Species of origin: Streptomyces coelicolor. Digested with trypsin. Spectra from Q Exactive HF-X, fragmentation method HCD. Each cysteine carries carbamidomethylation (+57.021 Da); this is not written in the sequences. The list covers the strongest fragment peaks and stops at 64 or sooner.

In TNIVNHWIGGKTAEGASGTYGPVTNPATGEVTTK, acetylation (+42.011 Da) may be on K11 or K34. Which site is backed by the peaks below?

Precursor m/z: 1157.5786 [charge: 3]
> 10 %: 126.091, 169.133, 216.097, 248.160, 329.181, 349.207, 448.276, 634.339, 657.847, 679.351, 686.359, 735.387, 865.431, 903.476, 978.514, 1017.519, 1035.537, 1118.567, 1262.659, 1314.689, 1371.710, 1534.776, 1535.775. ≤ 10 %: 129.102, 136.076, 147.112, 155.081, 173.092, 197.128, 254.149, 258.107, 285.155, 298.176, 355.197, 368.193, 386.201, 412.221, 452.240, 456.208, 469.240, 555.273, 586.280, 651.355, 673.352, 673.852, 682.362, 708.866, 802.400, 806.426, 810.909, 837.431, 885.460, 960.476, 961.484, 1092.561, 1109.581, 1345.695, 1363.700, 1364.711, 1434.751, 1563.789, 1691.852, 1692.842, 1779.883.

Placement on K11 fits y9 at 903.476, y13 at 1314.689 and y14 at 1371.710; placement on K34 does not. K11 carries the modification: TNIVNHWIGGK[Acetyl]TAEGASGTYGPVTNPATGEVTTK.

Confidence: high, 99%
Annotation: 126.091 [immonium K(ac)-17]; 129.102 [y1-18]; 136.076 [immonium Y]; 147.112 [y1]; 155.081 [internal-GP]; 169.133 [internal-PV-28]; 173.092 [internal-TA]; 197.128 [internal-PV]; 216.097 [b2]; 248.160 [y2]; 254.149 [internal-GPV]; 258.107 [internal-AEG]; 285.155 [internal-GGK[Acetyl]]; 298.176 [internal-PVT]; 329.181 [b3]; 349.207 [y3]; 355.197 [internal-GPVT]; 368.193 [y7^2]; 386.201 [internal-GGK[Acetyl]T]; 412.221 [internal-PVTN]; 448.276 [y4]; 452.240 [y9^2]; 456.208 [internal-PATGE]; 555.273 [internal-PATGEV]; 634.339 [y6]; 651.355 [a6]; 657.847 [y13^2]; 673.352 [b12-18^2]; 673.852 [b12-17^2]; 679.351 [b6]; 682.362 [b12^2]; 686.359 [y14^2]; 708.866 [b13-18^2]; 735.387 [y7]; 802.400 [b15-17^2]; 806.426 [y8]; 810.909 [b15^2]; 837.431 [a7]; 865.431 [b7]; 885.460 [y9-18]; 903.476 [y9]; 961.484 [b8-17]; 978.514 [b8]; 1017.519 [y10]; 1035.537 [b9]; 1092.561 [b10]; 1118.567 [y11]; 1262.659 [b11]; 1314.689 [y13]; 1345.695 [b12-18]; 1363.700 [b12]; 1364.711 [b12 M+1]; 1371.710 [y14]; 1434.751 [b13]; 1534.776 [y15]; 1535.775 [y15 M+1]; 1563.789 [b14]; 1691.852 [b16]; 1692.842 [y17]; 1779.883 [y18]